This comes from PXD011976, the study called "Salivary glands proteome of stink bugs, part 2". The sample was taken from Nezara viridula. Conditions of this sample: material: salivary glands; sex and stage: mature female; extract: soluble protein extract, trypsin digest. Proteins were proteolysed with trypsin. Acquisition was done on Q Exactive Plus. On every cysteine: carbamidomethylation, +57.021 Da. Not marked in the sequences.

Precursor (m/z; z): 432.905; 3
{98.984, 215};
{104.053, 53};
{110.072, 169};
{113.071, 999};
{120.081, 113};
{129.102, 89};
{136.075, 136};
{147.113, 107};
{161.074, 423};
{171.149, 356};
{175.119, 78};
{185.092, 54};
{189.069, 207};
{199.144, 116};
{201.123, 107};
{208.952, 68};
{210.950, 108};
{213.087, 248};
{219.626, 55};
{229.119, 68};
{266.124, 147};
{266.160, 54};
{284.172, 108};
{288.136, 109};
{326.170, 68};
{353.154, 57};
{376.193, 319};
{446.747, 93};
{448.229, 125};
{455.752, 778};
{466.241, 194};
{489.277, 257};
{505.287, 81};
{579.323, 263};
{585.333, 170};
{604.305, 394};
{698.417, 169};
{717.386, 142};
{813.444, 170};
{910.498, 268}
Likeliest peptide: GMVVPDISTIHK
ID confidence: near certain, 99%
Other contenders: -
PTMs: none
Formula: C57H97N15O17S
Intensity explained: 53%
Cleavages seen: 8 of 11
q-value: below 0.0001
Measured neutral mass: 1295.693 Da
Residues the ladder does not order: G1-M2, S8-I10
Matched peaks: {"147.113": "y1", "284.172": "y2", "585.333": "y5", "698.417": "y6", "813.444": "y7", "910.498": "y8", "455.752": "y8^2", "505.287": "y9^2", "189.069": "b2", "288.136": "b3", "129.102": "y1-H2O", "266.160": "y2-H2O", "446.747": "y8-H2O^2", "161.074": "a2", "171.149": "internal-VV-CO", "185.092": "internal-PD-CO", "199.144": "internal-VV", "201.123": "internal-IS", "213.087": "internal-PD", "229.119": "internal-DI", "326.170": "internal-PDI", "104.053": "imm M", "110.072": "imm H"}